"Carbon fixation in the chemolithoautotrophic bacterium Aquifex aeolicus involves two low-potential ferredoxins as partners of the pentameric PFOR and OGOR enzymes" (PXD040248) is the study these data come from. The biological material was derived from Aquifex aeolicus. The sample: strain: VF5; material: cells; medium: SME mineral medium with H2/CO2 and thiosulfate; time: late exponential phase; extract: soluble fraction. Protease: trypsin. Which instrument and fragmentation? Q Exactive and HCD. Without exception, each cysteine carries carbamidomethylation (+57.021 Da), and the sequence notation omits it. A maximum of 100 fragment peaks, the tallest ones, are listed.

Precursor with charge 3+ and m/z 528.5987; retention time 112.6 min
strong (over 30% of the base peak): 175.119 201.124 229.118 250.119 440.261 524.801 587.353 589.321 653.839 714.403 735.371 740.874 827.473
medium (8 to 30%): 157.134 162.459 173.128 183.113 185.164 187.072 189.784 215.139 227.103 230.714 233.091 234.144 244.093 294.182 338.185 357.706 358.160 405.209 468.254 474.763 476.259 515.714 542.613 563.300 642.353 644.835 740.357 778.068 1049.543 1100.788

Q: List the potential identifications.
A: NYEELRNFLTER
Assignment confidence: 99%

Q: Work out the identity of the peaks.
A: y1 = 175.119; a2 = 250.119; y3 = 405.209; y7^2 = 468.254; y8^2 = 524.801; y9^2 = 589.321; y10-H2O^2 = 644.835; y10^2 = 653.839; y11^2 = 735.371